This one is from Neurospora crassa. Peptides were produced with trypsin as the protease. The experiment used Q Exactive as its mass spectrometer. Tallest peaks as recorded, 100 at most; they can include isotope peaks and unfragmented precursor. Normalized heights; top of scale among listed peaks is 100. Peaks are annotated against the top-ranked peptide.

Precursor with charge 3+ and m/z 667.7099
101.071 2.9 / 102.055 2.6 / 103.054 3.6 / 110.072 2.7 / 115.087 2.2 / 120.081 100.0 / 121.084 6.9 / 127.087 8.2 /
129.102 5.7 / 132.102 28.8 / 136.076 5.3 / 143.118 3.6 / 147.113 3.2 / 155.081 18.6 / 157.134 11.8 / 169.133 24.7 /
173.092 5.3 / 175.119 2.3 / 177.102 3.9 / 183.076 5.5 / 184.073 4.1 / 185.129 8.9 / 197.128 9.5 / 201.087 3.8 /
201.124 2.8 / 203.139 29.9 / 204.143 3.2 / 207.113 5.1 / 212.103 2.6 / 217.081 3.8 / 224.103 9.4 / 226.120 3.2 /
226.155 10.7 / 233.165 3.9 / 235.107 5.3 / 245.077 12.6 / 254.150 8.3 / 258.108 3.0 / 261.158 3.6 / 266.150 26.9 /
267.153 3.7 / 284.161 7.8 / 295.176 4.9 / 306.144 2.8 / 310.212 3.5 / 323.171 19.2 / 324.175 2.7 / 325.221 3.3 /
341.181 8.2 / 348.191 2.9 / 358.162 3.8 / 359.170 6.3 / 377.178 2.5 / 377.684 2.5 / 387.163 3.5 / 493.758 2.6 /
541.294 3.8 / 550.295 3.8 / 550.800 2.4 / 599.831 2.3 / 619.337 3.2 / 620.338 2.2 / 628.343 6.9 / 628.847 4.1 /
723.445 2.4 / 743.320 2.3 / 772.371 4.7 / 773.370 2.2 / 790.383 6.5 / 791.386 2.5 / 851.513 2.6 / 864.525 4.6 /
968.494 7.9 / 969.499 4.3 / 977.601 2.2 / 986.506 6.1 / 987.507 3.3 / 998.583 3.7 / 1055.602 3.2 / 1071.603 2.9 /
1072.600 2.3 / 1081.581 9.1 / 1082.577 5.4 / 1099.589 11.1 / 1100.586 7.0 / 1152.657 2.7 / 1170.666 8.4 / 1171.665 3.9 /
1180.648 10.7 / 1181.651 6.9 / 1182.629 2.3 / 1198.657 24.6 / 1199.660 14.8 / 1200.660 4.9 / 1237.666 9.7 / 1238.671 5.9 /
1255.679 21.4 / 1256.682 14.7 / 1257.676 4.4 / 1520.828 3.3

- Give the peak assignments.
  * 132.10 = y1 +L
* 203.14 = y2 +A
* 201.09 = b2 +EA
* 258.11 = b3 +G
* 790.38 = b7
* 986.51 = b9 +PV
* 493.76 = b9^2
* 1099.59 = b10 +L
* 550.30 = b10^2
* 1198.66 = b11 +V
* 599.83 = b11^2
* 1255.68 = b12 +G
* 628.34 = b12^2
* 185.13 = y2-H2O
* 183.08 = b2-H2O
* 387.16 = b4-H2O
* 772.37 = b7-H2O
* 968.49 = b9-H2O
* 1081.58 = b10-H2O
* 541.29 = b10-H2O^2
* 1180.65 = b11-H2O
* 1237.67 = b12-H2O
* 619.34 = b12-H2O^2
* 1520.83 = b15-H2O
* 102.06 = a1
* 173.09 = a2
* 1170.67 = a11
* 127.09 = internal GP-CO
* 155.08 = internal GP
* 169.13 = internal PV-CO
* 197.13 = internal PV
* 207.11 = internal SF-CO
* 233.17 = internal FL-CO
* 235.11 = internal SF
* 254.15 = internal VGP
* 261.16 = internal FL
* 266.15 = internal PVS-H2O
* 284.16 = internal PVS
* 310.21 = internal PVL
* 341.18 = internal GPVS
* 348.19 = internal SFL
* 101.07 = imm. Q
* 120.08 = imm. F
* 121.08 = imm. F isotope
* 204.14 = y2 isotope
* 267.15 = internal PVS-H2O isotope
* 550.80 = b10^2 isotope
* 628.85 = b12^2 isotope
* 773.37 = b7-H2O isotope
* 791.39 = b7 isotope
* 969.50 = b9-H2O isotope
* 987.51 = b9 isotope
* 1082.58 = b10-H2O isotope
* 1100.59 = b10 isotope
* 1171.67 = a11 isotope
* 1181.65 = b11-H2O isotope
* 1199.66 = b11 isotope
* 1200.66 = b11 2nd isotope
* 1238.67 = b12-H2O isotope
* 1256.68 = b12 isotope
* 1257.68 = b12 2nd isotope

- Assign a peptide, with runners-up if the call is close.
  EAGFQTRPVLVGPVSFLAL (prob. 0.99)

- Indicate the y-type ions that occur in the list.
  y1 and y2.

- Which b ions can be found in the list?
  b2, b3, b7, b9, b10, b11 and b12.

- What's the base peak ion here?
  That peak, m/z 120.081, is imm. F: the immonium ion of phenylalanine.

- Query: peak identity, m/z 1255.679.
  You are looking at b12 at m/z 1255.679, which corresponds to the first 12 residues (EAGFQTRPVLVG), charge 1+.